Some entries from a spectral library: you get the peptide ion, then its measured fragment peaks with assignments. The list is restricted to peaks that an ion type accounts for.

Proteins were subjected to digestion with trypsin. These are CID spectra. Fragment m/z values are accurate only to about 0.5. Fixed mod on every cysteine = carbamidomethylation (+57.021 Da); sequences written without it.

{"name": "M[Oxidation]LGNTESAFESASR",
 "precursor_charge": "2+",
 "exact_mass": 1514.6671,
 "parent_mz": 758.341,
 "mass_to_charge": [420.0, 549.1, 549.9, 599.9, 644.1, 696.0, 697.1, 749.5, 767.1, 820.1, 854.1, 967.4, 983.1, 1084.2, 1255.3, 1256.2],
 "I": [44, 60, 21, 31, 24, 75, 31, 100, 30, 38, 47, 30, 25, 32, 37, 21],
 "ann": ["y4", "y5", "y5 iso1", "y11^2+", "b6-18", "y6", "y6 iso1", "parent-18^2+", "y7", "b8", "y8", "b9", "y9", "y10", "y12", "y12 iso1"]}
Match probability: 0.99

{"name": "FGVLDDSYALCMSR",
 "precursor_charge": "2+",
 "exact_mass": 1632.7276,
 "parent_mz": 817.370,
 "mass_to_charge": [304.1, 393.0, 417.1, 532.0, 553.0, 554.0, 629.1, 647.1, 666.1, 667.1, 716.2, 737.1, 738.1, 879.2, 897.1, 900.1, 950.2, 968.2, 987.1, 1081.3, 1082.2, 1102.2, 1103.1, 1217.2, 1218.2],
 "I": [20, 16, 12, 23, 100, 34, 11, 14, 69, 33, 9, 60, 37, 11, 14, 28, 12, 20, 27, 18, 12, 48, 24, 50, 31],
 "ann": ["b3", "y3", "b4", "b5", "y4", "y4 iso1", "b6-18", "b6", "y5", "y5 iso1", "b7-18", "y6", "y6 iso1", "b8-18", "b8", "y7", "b9-18", "b9", "y8", "b10", "b10 iso1", "y9", "y9 iso1", "y10", "y10 iso1"]}
Match probability: 0.99

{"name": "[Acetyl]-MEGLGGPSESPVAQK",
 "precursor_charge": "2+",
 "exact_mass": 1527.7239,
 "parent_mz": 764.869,
 "mass_to_charge": [346.1, 360.0, 472.9, 530.1, 542.1, 613.5, 629.1, 678.3, 755.5, 882.2, 942.2, 943.2, 987.0, 999.3, 1000.2, 1056.2, 1057.2],
 "I": [28, 54, 61, 46, 45, 71, 100, 76, 62, 40, 67, 40, 53, 57, 43, 69, 52],
 "ann": ["y3", "b3", "b4", "b5", "y5", "y13^2+", "y6", "y14^2+", "parent-18^2+", "b9-18", "y9", "y9 iso1", "b10", "y10", "y10 iso1", "y11", "y11 iso1"]}
Match probability: 0.99